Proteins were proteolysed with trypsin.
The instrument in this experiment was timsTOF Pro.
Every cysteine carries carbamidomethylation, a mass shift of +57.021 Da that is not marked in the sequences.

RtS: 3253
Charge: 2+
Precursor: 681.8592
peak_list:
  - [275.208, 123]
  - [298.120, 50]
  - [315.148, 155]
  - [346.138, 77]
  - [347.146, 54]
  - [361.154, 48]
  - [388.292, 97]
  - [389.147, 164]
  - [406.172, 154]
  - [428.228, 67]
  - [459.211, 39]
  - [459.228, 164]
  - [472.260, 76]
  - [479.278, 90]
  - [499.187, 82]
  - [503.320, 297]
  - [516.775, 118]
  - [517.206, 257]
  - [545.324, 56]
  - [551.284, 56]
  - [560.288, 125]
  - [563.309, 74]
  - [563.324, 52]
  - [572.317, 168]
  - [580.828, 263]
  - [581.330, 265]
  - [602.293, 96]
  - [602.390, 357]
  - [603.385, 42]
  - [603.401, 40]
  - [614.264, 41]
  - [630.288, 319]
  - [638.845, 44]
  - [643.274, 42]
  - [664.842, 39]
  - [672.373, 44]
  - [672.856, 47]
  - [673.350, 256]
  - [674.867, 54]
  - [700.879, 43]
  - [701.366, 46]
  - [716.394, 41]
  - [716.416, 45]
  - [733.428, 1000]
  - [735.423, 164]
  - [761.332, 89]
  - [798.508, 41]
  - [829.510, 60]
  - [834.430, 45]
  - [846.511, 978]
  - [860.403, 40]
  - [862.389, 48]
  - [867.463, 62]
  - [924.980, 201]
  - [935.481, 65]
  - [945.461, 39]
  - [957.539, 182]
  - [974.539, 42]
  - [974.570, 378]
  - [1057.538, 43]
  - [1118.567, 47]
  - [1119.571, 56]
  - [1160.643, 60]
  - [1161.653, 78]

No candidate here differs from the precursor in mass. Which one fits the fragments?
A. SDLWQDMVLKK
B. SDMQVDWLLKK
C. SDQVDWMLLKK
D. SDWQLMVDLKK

D.

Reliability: 99%
Identified fragments:
- 275.208: y2
- 388.292: y3
- 503.320: y4
- 602.390: y5
- 733.428: y6
- 846.511: y7
- 974.570: y8
- 1160.643: y9
- 580.828: y9^2+
- 389.147: b3
- 517.206: b4
- 630.288: b5
- 761.332: b6
- 860.403: b7
- 716.394: y6-NH3
- 957.539: y8-NH3
- 479.278: y8-NH3^2+
- 572.317: y9-NH3^2+
- 361.154: a3
- 602.293: a5
- 672.856: p-H2O^2+
- 673.350: p-NH3^2+
- 315.148: internal-WQ
- 428.228: internal-WQL
- 459.228: internal-LMVD
- 472.260: internal-QLMV
- 581.330: y9^2+ isotope
- 1161.653: y9 isotope